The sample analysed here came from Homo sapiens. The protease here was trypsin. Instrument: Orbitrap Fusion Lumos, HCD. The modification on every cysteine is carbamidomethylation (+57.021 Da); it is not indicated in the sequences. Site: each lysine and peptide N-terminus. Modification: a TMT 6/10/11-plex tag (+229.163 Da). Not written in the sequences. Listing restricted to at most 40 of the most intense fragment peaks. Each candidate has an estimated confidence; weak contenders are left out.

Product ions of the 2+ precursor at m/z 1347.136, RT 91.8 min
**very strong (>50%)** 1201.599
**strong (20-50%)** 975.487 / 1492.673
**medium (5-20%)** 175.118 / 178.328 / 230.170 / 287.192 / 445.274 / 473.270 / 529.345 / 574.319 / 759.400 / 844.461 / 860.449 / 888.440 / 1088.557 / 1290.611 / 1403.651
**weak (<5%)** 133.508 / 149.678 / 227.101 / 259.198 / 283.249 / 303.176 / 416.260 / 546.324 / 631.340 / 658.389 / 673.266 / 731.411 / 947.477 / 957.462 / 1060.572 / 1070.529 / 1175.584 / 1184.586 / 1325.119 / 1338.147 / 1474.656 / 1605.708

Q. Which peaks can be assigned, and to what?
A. y1+ (175.118) | internal PE (227.101) | whole tag (230.170) | a1+ (259.198) | b1+ (287.192) | y2+ (303.176) | y3+ (416.260) | a2+ (445.274) | b2+ (473.270) | y4+ (529.345) | a3+ (546.324) | b3+ (574.319) | b4+ (631.340) | y5+ (658.389) | internal PEMWE (673.266) | b5+ (759.400) | y6+ (844.461) | a6+ (860.449) | b6+ (888.440) | b7-H2O+ (957.462) | b8-H2O+ (1070.529) | b8+ (1088.557) | b9+ (1175.584) | y9-NH3+ (1184.586) | y9+ (1201.599) | b10+ (1290.611) | precursor-H2O++ (1338.147) | y11+ (1403.651) | b12-H2O+ (1474.656) | b12+ (1492.673) | y13+ (1605.708)

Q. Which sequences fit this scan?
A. GWTGQESLSDSDPEMWELLQR
Match probability: 0.99